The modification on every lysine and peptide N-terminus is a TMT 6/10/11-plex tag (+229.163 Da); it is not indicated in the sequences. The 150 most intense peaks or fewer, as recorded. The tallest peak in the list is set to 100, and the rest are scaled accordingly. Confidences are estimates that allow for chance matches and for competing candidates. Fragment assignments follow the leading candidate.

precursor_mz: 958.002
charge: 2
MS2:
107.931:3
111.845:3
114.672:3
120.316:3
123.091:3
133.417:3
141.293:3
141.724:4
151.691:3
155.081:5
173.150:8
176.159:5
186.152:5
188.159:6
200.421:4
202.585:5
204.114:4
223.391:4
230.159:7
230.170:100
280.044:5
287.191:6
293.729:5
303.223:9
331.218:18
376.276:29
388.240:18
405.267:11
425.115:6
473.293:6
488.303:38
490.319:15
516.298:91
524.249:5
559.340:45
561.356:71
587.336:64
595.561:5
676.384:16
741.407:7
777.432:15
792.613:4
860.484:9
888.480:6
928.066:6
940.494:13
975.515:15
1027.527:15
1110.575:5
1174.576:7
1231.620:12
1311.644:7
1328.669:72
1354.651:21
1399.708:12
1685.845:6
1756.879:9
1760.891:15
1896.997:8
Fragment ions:
m/z 155.081: int PG
m/z 230.170: tag ion
m/z 303.223: a1
m/z 331.218: b1
m/z 376.276: y1
m/z 388.240: b2
m/z 473.293: y2-NH3
m/z 488.303: a3
m/z 490.319: y2
m/z 516.298: b3
m/z 559.340: a4
m/z 561.356: y3
m/z 587.336: b4
m/z 676.384: y4
m/z 741.407: b6
m/z 777.432: y5
m/z 860.484: a7
m/z 888.480: b7
m/z 940.494: y6
m/z 975.515: b8
m/z 1027.527: y7
m/z 1231.620: y9
m/z 1311.644: y10-NH3
m/z 1328.669: y10
m/z 1354.651: b11
m/z 1399.708: y11
ID: TGQAPGFSYTDANK
Confidence: confident
Modified residues: only the fixed ones
Theoretical neutral mass: 1913.9889 Da
Matched intensity: 80%
Cleavages seen: 13 of 13

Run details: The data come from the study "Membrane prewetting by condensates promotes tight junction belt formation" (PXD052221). Organism(s): Canis lupus familiaris. Conditions of this sample: strain: MDCK-II. The protease here was trypsin. The mass spectrometer used for acquisition was Orbitrap Fusion Lumos.